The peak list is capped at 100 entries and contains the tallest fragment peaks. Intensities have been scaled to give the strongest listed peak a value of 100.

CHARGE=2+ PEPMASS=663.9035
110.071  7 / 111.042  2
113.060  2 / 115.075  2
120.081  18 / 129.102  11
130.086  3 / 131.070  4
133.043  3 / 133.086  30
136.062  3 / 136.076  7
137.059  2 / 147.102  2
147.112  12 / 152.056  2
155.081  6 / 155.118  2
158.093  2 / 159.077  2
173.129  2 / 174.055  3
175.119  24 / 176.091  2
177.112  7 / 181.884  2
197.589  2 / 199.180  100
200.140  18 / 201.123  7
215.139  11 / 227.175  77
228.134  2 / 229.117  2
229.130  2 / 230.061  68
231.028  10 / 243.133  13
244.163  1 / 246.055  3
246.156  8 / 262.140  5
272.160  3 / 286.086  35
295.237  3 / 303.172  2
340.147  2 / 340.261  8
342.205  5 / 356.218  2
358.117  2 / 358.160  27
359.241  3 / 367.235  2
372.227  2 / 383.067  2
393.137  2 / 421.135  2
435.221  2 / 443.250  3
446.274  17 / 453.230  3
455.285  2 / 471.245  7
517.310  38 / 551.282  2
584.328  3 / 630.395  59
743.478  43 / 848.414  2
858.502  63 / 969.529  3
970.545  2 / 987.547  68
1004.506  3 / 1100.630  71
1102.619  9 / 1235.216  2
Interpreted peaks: 175.12 -> y1, 246.16 -> y2, 359.24 -> y3, 446.27 -> y4, 517.31 -> y5, 630.40 -> y6, 743.48 -> y7, 858.50 -> y8, 987.55 -> y9, 1100.63 -> y10, 227.18 -> b2, 340.26 -> b3, 584.33 -> b5, 158.09 -> y1-NH3, 229.13 -> y2-NH3, 969.53 -> y9-H2O, 199.18 -> a2, 159.08 -> int AS, 173.13 -> int SI-CO, 201.12 -> int SI, 215.14 -> int LE-CO, 229.12 -> int DI, 243.13 -> int LE, 272.16 -> int LAS, 342.21 -> int DIL, 356.22 -> int LLE, 358.16 -> int LED, 471.25 -> int LLED
Leading candidate: LLLEDILASIAR
Match confidence: 99%
Next best: none close
Modified residues: none | Molecular formula: C60H107N15O18 | Intensity explained: 68% | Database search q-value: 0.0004 | Observed mass: 1325.792 Da | Stretches of unproven order: none

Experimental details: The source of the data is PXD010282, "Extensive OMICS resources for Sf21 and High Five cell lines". The study's record names Spodoptera frugiperda and Trichoplusia ni. Recorded for this sample: strain: Sf21; material: cells; extract: tryptic peptides, high pH reversed-phase prefractionated; method: MaxQuant Andromeda peak list, HCD FTMS. The protein sample was treated with trypsin for digestion. Charge deconvolution was applied to those fragments whose charge was readable.